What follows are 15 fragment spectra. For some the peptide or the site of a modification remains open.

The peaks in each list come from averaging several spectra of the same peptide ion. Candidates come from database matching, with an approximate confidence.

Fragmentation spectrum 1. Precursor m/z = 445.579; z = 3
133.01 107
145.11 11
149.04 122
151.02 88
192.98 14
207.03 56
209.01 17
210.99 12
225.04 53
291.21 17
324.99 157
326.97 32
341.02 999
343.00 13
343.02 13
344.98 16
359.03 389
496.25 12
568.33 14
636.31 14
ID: (+144.10)-YIFLGTSFSR
Chance of being right: 0.60
Assignments:
intact tag 145.11
y_4 496.25
b_3 568.33
y_6-H2O 636.31

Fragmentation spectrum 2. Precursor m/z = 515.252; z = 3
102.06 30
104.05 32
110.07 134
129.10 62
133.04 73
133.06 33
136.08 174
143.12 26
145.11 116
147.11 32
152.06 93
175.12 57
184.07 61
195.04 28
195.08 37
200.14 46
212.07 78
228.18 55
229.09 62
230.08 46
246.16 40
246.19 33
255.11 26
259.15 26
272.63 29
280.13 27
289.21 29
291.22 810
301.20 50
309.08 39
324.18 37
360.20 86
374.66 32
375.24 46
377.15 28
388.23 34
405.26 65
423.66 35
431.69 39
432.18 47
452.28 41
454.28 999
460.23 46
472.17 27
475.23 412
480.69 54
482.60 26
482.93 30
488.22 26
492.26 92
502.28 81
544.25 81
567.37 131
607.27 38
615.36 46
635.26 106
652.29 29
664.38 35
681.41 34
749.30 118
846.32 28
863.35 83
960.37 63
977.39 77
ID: (+144.10)-TNDC(+57.02)NNNIYK(+144.10)
Chance of being right: 0.99
Modifications: an iTRAQ 4-plex tag on the N-terminus, carbamidomethylation on C4 and an iTRAQ 4-plex tag on K10 | Theoretical neutral mass: 1542.7340 Da | Bonds covered: 9 of 9 | Stretches of unproven order: none
Assignments:
imm. C(cam) 133.04
imm. Y 136.08
intact tag 145.11
internal-NN 229.09
internal-ND 230.08
b_1 246.16
y_1 291.22
b_2 360.20
y_2 454.28
b_3 475.23
y_3 567.37
a_4 607.27
b_4 635.26
y_4-NH3 664.38
y_4 681.41
b_5 749.30
b_6-NH3 846.32
b_6 863.35
b_7-NH3 960.37
b_7 977.39

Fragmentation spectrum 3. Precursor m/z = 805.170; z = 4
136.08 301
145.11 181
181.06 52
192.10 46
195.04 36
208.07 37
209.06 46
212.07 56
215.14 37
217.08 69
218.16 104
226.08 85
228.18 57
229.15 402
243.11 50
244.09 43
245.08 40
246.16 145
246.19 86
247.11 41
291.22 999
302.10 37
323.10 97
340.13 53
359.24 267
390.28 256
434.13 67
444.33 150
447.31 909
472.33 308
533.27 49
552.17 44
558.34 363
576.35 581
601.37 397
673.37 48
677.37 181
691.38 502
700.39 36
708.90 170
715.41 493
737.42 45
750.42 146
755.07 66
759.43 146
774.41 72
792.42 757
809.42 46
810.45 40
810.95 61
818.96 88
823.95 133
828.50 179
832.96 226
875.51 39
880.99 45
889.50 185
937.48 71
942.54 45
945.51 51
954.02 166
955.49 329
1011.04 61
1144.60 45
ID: (+144.10)-TLIENLNSDK(+144.10)TFLENNQYTDEGVK(+144.10)
Chance of being right: 0.99
Modifications: an iTRAQ 4-plex tag on the N-terminus, an iTRAQ 4-plex tag on K10 and an iTRAQ 4-plex tag on K24 | Theoretical neutral mass: 3216.6516 Da | Bonds covered: 21 of 23 | From protein: Phosphoethanolamine N-methyltransferase (PMT, Q8IDQ9) | Stretches of unproven order: S8-D9, N16-Q17
Assignments:
imm. Y 136.08
intact tag 145.11
internal-TD 217.08
a_1 218.16
internal-EN-H2O 226.08
internal-NQ 243.11
internal-EN 244.09
internal-DE 245.08
b_1 246.16
y_1 291.22
internal-DEG 302.10
b_2 359.24
y_2 390.28
a_3 444.33
y_3 447.31
b_3 472.33
y_8-H2O²⁺ 533.27
y_4-H2O 558.34
y_4 576.35
b_4 601.37
y_5-H2O 673.37
y_5 691.38
b_10-NH3²⁺ 700.39
b_10²⁺ 708.90
b_5 715.41
b_11-H2O²⁺ 750.42
b_11²⁺ 759.43
y_6-H2O 774.41
y_6 792.42
b_12-H2O²⁺ 823.95
b_6 828.50
b_12²⁺ 832.96
b_13-NH3²⁺ 880.99
b_13²⁺ 889.50
y_7-H2O 937.48
b_7 942.54
b_14-NH3²⁺ 945.51
b_14²⁺ 954.02
y_7 955.49
b_15²⁺ 1011.04
b_9 1144.60

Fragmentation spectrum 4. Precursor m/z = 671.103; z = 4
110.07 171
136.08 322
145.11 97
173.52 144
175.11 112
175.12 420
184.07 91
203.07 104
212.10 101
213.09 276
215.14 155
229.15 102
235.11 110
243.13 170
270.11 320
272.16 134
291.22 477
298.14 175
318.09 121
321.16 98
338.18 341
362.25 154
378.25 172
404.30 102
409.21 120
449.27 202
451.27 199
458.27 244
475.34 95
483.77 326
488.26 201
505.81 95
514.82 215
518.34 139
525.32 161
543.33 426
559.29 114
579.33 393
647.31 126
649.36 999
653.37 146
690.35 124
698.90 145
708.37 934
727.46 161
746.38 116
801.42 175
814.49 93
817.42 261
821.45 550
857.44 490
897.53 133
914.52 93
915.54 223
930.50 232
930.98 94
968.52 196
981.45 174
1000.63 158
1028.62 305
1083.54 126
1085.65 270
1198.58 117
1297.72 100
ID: (+144.10)-VRDLVSTLGPDVSDDFLEQLYR
Chance of being right: 0.99
Modifications: an iTRAQ 4-plex tag on the N-terminus | Theoretical neutral mass: 2680.3830 Da | Bonds covered: 16 of 21 | Stretches of unproven order: V1-V5, P10-D11
Assignments:
imm. Y 136.08
intact tag 145.11
y_1 175.12
internal-SD 203.07
internal-PD 213.09
internal-TL 215.14
internal-LE 243.13
internal-GPD 270.11
internal-TLG 272.16
internal-SDD 318.09
y_2-NH3 321.16
y_2 338.18
b_7-H2O²⁺ 449.27
y_3 451.27
b_7²⁺ 458.27
b_8-H2O²⁺ 505.81
b_8²⁺ 514.82
b_9²⁺ 543.33
y_4 579.33
b_11²⁺ 649.36
y_5-H2O 690.35
b_12²⁺ 698.90
y_5 708.37
b_5 727.46
b_6 814.49
y_6 821.45
b_15²⁺ 857.44
b_7-H2O 897.53
b_7 915.54
b_16²⁺ 930.98
y_7 968.52
a_8 1000.63
b_8 1028.62
y_8 1083.54
b_9 1085.65
y_9 1198.58
b_11 1297.72

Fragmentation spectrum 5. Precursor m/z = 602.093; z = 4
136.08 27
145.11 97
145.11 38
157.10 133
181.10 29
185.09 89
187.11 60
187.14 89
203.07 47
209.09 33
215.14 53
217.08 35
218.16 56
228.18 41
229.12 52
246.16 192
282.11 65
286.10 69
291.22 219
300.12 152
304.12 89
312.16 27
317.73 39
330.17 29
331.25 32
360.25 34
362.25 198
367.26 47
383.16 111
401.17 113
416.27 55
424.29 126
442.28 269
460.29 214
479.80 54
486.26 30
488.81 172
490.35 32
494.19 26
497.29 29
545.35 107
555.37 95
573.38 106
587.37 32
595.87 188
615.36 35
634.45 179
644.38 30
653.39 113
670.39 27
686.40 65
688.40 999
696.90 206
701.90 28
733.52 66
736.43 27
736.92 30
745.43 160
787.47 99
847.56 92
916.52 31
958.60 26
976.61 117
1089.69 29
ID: (+144.10)-TITLDVEPSDTIENVK(+144.10)AK(+144.10)
Chance of being right: 0.99
Modifications: an iTRAQ 4-plex tag on the N-terminus, an iTRAQ 4-plex tag on K16 and an iTRAQ 4-plex tag on K18 | Theoretical neutral mass: 2404.3426 Da | Bonds covered: 16 of 17 | Stretches of unproven order: I2-T3
Assignments:
intact tag 145.11
internal-PS-CO 157.10
internal-PS 185.09
internal-IT-CO 187.14
internal-SD 203.07
internal-IT 215.14
internal-DT 217.08
a_1 218.16
internal-LD 229.12
b_1 246.16
internal-PSD-H2O 282.11
internal-SDT-H2O 286.10
y_1 291.22
internal-PSD 300.12
internal-SDT 304.12
internal-TLD-H2O 312.16
y_3²⁺ 317.73
internal-TLD 330.17
a_2 331.25
y_2 362.25
y_4²⁺ 367.26
internal-PSDT 401.17
y_5²⁺ 424.29
b_3-H2O 442.28
b_3 460.29
y_6-H2O²⁺ 479.80
y_6²⁺ 488.81
y_11³⁺ 497.29
y_7²⁺ 545.35
b_4-H2O 555.37
b_4 573.38
y_8-NH3²⁺ 587.37
y_8²⁺ 595.87
internal-ENVK(+144.10) 615.36
y_3 634.45
y_9-H2O²⁺ 644.38
y_9²⁺ 653.39
b_5-H2O 670.39
b_5 688.40
y_10²⁺ 696.90
y_4 733.52
y_11-H2O²⁺ 736.43
y_11-NH3²⁺ 736.92
y_11²⁺ 745.43
b_6 787.47
y_5 847.56
b_7 916.52
y_6-H2O 958.60
y_6 976.61
y_7 1089.69

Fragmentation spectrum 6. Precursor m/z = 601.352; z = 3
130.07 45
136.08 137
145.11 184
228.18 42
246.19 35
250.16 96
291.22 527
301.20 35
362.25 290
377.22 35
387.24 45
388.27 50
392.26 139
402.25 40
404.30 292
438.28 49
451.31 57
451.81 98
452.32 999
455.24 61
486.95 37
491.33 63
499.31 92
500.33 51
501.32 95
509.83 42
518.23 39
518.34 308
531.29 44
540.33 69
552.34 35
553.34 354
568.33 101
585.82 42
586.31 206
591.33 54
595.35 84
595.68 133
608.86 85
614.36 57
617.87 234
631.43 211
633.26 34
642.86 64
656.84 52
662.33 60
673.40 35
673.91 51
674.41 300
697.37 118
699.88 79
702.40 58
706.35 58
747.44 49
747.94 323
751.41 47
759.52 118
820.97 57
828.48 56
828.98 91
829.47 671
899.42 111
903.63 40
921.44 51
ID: (+144.10)-YFLESDK(+144.10)INLK(+144.10)
Chance of being right: 0.99
Modifications: an iTRAQ 4-plex tag on the N-terminus, an iTRAQ 4-plex tag on K7 and an iTRAQ 4-plex tag on K11 | Theoretical neutral mass: 1801.0351 Da | Bonds covered: 10 of 10 | Stretches of unproven order: none
Assignments:
imm. Y 136.08
intact tag 145.11
y_1 291.22
y_2 404.30
y_5²⁺ 452.32
b_2 455.24
y_3-H2O 500.33
y_3-NH3 501.32
y_6²⁺ 509.83
y_3 518.34
a_3 540.33
y_7²⁺ 553.34
b_3 568.33
b_7²⁺ 586.31
precursor-H2O³⁺ 595.35
precursor-NH3³⁺ 595.68
y_8-H2O²⁺ 608.86
y_8²⁺ 617.87
y_4 631.43
b_8²⁺ 642.86
y_9²⁺ 674.41
b_4 697.37
b_9²⁺ 699.88
y_10²⁺ 747.94
b_6 899.42
y_5 903.63

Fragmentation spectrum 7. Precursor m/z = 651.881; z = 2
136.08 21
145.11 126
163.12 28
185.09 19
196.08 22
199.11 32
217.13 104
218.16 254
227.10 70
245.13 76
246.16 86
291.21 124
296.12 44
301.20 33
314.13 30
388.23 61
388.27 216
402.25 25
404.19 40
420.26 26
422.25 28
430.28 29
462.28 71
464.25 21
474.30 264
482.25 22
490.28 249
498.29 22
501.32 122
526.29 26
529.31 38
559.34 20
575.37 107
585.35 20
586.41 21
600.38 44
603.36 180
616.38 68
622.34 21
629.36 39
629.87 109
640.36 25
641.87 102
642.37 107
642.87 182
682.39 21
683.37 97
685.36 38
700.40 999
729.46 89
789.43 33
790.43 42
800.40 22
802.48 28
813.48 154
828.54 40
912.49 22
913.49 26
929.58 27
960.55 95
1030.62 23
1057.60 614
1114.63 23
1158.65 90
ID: (+144.10)-TPFIPESVIR
Chance of being right: 0.99
Modifications: an iTRAQ 4-plex tag on the N-terminus | Theoretical neutral mass: 1301.7465 Da | Bonds covered: 5 of 9 | Stretches of unproven order: P5-E6, S7-R10
Assignments:
intact tag 145.11
internal-PE-CO 199.11
internal-PF-CO 217.13
a_1 218.16
internal-PE 227.10
internal-PF 245.13
b_1 246.16
internal-PES-H2O 296.12
internal-PES 314.13
a_3 462.28
y_4 474.30
b_3 490.28
internal-PESVI 526.29
y_9²⁺ 529.31
a_4 575.37
b_4-H2O 585.35
b_4 603.36
precursor-H2O²⁺ 642.87
y_6-NH3 683.37
y_7 813.48
y_8 960.55
y_9 1057.60

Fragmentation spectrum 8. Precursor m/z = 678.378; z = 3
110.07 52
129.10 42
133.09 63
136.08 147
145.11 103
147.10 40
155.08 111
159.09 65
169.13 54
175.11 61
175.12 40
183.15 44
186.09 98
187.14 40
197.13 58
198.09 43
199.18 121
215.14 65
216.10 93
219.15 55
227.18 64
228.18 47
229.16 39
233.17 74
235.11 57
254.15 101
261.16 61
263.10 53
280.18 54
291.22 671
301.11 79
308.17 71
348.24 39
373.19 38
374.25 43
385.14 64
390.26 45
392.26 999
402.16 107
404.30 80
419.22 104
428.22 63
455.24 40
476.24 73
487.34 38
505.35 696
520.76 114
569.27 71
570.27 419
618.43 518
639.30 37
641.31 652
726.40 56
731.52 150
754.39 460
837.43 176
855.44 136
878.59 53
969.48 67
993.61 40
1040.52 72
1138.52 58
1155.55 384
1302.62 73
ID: (+144.10)-YFDALTNADFLLITK(+144.10)
Chance of being right: 0.99
Modifications: an iTRAQ 4-plex tag on the N-terminus and an iTRAQ 4-plex tag on K15 | Theoretical neutral mass: 2032.1125 Da | Bonds covered: 14 of 14 | Stretches of unproven order: none
Assignments:
imm. Y 136.08
intact tag 145.11
internal-NA 186.09
internal-LT-CO 187.14
internal-LT-H2O 197.13
internal-TN-H2O 198.09
internal-LL-CO 199.18
internal-LT 215.14
internal-TN 216.10
internal-LL 227.18
internal-FL-CO 233.17
internal-FD-CO 235.11
internal-FL 261.16
internal-FD 263.10
a_1 280.18
y_1 291.22
internal-NAD 301.11
b_1 308.17
y_2-H2O 374.25
y_2 392.26
internal-TNAD 402.16
b_2 455.24
y_3-H2O 487.34
y_3 505.35
b_3 570.27
y_4 618.43
b_4 641.31
a_5 726.40
y_5 731.52
b_5 754.39
b_6-H2O 837.43
b_6 855.44
y_6 878.59
b_7 969.48
y_7 993.61
b_8 1040.52
b_9-NH3 1138.52
b_9 1155.55
b_10 1302.62

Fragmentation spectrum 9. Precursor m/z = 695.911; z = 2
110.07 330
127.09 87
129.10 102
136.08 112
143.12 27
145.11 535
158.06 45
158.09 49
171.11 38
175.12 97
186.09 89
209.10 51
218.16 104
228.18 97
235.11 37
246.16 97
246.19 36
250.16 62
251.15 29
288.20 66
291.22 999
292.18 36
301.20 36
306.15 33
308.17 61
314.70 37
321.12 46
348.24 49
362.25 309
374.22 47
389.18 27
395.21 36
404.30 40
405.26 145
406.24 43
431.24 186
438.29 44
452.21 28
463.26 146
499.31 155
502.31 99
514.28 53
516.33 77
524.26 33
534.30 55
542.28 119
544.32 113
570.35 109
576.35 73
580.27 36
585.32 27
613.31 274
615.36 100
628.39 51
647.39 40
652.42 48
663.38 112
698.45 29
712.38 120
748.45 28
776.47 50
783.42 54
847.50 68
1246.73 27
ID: (+144.10)-TQGIALSLGDK(+144.10)
Chance of being right: 0.99
Modifications: an iTRAQ 4-plex tag on the N-terminus and an iTRAQ 4-plex tag on K11 | Theoretical neutral mass: 1389.8071 Da | Bonds covered: 10 of 10 | Stretches of unproven order: none
Assignments:
intact tag 145.11
a_1 218.16
b_1 246.16
y_1 291.22
b_2 374.22
y_2 406.24
b_3 431.24
y_3 463.26
a_4 516.33
b_4 544.32
y_4 576.35
b_5 615.36
y_5 663.38
y_6 776.47
y_7 847.50

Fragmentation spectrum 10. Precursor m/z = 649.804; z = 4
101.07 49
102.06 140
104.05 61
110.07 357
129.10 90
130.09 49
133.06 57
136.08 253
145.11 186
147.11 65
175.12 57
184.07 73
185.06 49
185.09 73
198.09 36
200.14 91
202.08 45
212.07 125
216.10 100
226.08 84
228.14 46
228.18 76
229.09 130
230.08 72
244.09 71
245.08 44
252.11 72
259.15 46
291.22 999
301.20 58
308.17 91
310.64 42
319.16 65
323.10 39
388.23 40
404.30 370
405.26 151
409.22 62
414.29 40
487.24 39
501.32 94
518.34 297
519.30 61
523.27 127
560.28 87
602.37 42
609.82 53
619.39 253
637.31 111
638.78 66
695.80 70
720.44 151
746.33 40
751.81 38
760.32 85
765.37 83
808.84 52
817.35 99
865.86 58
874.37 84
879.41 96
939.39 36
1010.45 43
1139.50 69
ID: (+144.10)-YTNNQNMEHNENNETTNIK(+144.10)
Chance of being right: 0.99
Modifications: an iTRAQ 4-plex tag on the N-terminus and an iTRAQ 4-plex tag on K19 | Theoretical neutral mass: 2595.1863 Da | Bonds covered: 18 of 18 | Stretches of unproven order: none
Assignments:
imm. Q 101.07
imm. E 102.06
imm. M 104.05
imm. H 110.07
imm. Y 136.08
intact tag 145.11
internal-TN-H2O 198.09
internal-NI-CO 200.14
internal-TN 216.10
internal-NE-H2O 226.08
internal-NI 228.14
internal-NN 229.09
internal-NE 244.09
internal-HN 252.11
y_1 291.22
b_1 308.17
y_2 404.30
b_2 409.22
y_3-NH3 501.32
y_3 518.34
b_3 523.27
y_4-NH3 602.37
y_4 619.39
b_4 637.31
b_9²⁺ 638.78
b_10²⁺ 695.80
y_5 720.44
b_11-NH3²⁺ 751.81
b_11²⁺ 760.32
b_5 765.37
b_12-NH3²⁺ 808.84
b_12²⁺ 817.35
b_13-NH3²⁺ 865.86
b_13²⁺ 874.37
b_6 879.41
b_7 1010.45
b_8 1139.50

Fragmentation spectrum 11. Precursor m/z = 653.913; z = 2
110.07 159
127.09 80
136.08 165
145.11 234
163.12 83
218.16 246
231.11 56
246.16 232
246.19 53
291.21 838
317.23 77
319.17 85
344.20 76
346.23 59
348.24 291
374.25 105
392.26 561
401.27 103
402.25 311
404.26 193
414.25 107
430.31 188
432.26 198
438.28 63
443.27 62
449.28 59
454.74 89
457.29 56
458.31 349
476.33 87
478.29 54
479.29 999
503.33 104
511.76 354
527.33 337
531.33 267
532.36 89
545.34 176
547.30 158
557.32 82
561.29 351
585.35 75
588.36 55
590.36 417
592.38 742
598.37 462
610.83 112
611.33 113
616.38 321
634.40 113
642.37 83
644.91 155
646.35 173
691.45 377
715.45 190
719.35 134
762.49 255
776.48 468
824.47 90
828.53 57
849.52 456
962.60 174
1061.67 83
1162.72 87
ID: (+144.10)-TVLSAVISTK(+144.10)
Chance of being right: 0.99
Modifications: an iTRAQ 4-plex tag on the N-terminus and an iTRAQ 4-plex tag on K10 | Theoretical neutral mass: 1305.8111 Da | Bonds covered: 9 of 9 | Stretches of unproven order: none
Assignments:
intact tag 145.11
a_1 218.16
b_1 246.16
y_1 291.21
a_2 317.23
y_5²⁺ 346.23
y_2-H2O 374.25
y_2 392.26
a_3 430.31
b_3 458.31
y_3 479.29
b_4-H2O 527.33
b_4 545.34
y_4 592.38
b_5-H2O 598.37
b_5 616.38
precursor-H2O²⁺ 644.91
y_5 691.45
b_6 715.45
y_6 762.49
b_7 828.53
y_7 849.52
y_8 962.60
y_9 1061.67

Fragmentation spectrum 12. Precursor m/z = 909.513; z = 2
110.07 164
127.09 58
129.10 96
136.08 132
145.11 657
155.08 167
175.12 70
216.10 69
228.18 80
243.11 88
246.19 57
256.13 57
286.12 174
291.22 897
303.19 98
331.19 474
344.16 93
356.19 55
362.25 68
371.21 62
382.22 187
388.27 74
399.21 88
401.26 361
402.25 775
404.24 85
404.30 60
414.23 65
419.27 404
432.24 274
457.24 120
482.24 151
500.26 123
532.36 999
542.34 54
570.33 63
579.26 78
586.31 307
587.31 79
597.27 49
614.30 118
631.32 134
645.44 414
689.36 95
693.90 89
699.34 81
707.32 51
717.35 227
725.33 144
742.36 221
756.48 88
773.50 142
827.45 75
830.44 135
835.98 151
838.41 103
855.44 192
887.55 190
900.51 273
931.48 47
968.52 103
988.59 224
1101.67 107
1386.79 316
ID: (+144.10)-WTPGMLTNQIIQK(+144.10)
Chance of being right: 0.99
Modifications: an iTRAQ 4-plex tag on the N-terminus and an iTRAQ 4-plex tag on K13 | Theoretical neutral mass: 1817.0113 Da | Bonds covered: 11 of 12 | From protein: Small ribosomal subunit protein uS2 (RPS2, Q8IJD4) | Stretches of unproven order: P3-G4
Assignments:
internal-PG-CO 127.09
intact tag 145.11
internal-PG 155.08
internal-TN 216.10
internal-NQ 243.11
internal-TPG 256.13
internal-PGM 286.12
y_1 291.22
a_1 303.19
b_1 331.19
internal-TNQ 344.16
internal-NQI 356.19
internal-PGML 399.21
y_2-H2O 401.26
y_2-NH3 402.25
a_2 404.24
b_2-H2O 414.23
y_2 419.27
b_2 432.24
internal-LTNQ 457.24
internal-PGMLT 500.26
y_3 532.36
y_8-H2O²⁺ 542.34
b_4 586.31
b_4 iso1 587.31
internal-PGMLTN 614.30
y_4 645.44
a_5 689.36
y_11²⁺ 693.90
b_5-H2O 699.34
b_5 717.35
y_5-NH3 756.48
y_5 773.50
b_6 830.44
y_6 887.55
precursor-H2O²⁺ 900.51
b_7 931.48
y_7 988.59
y_8 1101.67
y_11 1386.79

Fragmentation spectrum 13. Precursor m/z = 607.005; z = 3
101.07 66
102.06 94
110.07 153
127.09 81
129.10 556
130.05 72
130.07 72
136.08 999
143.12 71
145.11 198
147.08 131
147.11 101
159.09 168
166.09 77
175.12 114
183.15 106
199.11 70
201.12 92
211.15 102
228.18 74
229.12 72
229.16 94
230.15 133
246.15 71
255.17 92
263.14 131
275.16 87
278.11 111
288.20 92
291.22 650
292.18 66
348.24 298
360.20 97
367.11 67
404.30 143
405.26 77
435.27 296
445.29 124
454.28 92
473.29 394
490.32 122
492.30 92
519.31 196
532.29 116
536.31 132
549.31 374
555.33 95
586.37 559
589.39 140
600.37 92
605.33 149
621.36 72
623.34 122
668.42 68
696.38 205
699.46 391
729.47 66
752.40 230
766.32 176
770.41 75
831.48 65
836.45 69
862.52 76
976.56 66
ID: (+144.10)-TNILIYNFFNSGK(+144.10)
Chance of being right: 0.99
Modifications: an iTRAQ 4-plex tag on the N-terminus and an iTRAQ 4-plex tag on K13 | Theoretical neutral mass: 1817.9920 Da | Bonds covered: 11 of 12 | Stretches of unproven order: T1-N2
Assignments:
imm. Y 136.08
intact tag 145.11
y_4²⁺ 275.16
internal-YN 278.11
y_1 291.22
y_2 348.24
b_2 360.20
y_3 435.27
a_3 445.29
b_3 473.29
y_4-NH3 532.29
y_4 549.31
b_4 586.37
y_5 696.38
b_5 699.46
b_6 862.52
b_7 976.56

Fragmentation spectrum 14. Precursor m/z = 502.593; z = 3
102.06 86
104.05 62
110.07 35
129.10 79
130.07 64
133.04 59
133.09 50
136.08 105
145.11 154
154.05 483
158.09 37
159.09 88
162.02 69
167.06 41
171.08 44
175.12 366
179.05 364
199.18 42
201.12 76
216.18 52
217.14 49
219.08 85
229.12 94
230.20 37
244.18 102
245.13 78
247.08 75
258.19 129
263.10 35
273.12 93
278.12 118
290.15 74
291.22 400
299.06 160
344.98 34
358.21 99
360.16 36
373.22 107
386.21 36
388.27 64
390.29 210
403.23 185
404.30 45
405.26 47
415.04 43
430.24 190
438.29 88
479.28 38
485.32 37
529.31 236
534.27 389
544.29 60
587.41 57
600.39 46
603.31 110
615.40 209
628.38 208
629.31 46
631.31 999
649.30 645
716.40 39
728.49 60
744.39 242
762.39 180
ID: (+144.10)-VEEEIIDMIDR
Chance of being right: 0.99
Modifications: an iTRAQ 4-plex tag on the N-terminus | Theoretical neutral mass: 1504.7565 Da | Bonds covered: 9 of 10 | Stretches of unproven order: none
Assignments:
imm. E 102.06
imm. M 104.05
intact tag 145.11
y_1-NH3 158.09
y_1 175.12
internal-ID-CO 201.12
a_1 216.18
internal-MI-CO 217.14
internal-DM-CO 219.08
internal-ID 229.12
b_1 244.18
internal-MI 245.13
internal-DM 247.08
y_2-NH3 273.12
y_2 290.15
internal-IDM 360.16
b_2 373.22
y_3-NH3 386.21
y_3 403.23
y_4 534.27
a_4 603.31
b_4 631.31
y_5 649.30
a_5 716.40
b_5 744.39
y_6 762.39

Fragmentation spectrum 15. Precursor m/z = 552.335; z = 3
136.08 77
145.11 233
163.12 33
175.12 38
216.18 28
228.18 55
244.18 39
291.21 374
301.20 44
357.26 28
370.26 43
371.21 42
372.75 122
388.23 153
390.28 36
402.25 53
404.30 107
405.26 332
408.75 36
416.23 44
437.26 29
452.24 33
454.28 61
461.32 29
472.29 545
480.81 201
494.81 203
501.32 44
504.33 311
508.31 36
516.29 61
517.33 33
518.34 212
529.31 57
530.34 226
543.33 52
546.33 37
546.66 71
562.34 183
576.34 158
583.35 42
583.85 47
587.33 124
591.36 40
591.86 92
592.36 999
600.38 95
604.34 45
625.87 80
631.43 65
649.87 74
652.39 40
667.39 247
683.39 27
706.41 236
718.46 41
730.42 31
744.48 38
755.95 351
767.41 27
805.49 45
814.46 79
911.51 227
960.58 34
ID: (+144.10)-VIDK(+144.10)PFYVNK(+144.10)
Chance of being right: 0.99
Modifications: an iTRAQ 4-plex tag on the N-terminus, an iTRAQ 4-plex tag on K4 and an iTRAQ 4-plex tag on K10 | Theoretical neutral mass: 1653.9819 Da | Bonds covered: 9 of 9 | Stretches of unproven order: none
Assignments:
imm. Y 136.08
intact tag 145.11
a_1 216.18
b_1 244.18
y_1 291.21
b_2 357.26
internal-K(+144.10)P 370.26
b_4²⁺ 372.75
y_2-NH3 388.23
y_2 405.26
b_3-H2O 454.28
b_3 472.29
b_6²⁺ 494.81
internal-IDK(+144.10) 501.32
y_3 504.33
internal-K(+144.10)PF 517.33
precursor-H2O³⁺ 546.33
precursor-NH3³⁺ 546.66
b_7²⁺ 576.34
y_7-NH3²⁺ 583.85
y_7²⁺ 592.36
b_8²⁺ 625.87
y_8²⁺ 649.87
y_4 667.39
y_9²⁺ 706.41
b_4 744.48
y_5 814.46
y_6 911.51

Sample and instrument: The biological material was derived from Plasmodium falciparum. Fragmented using HCD.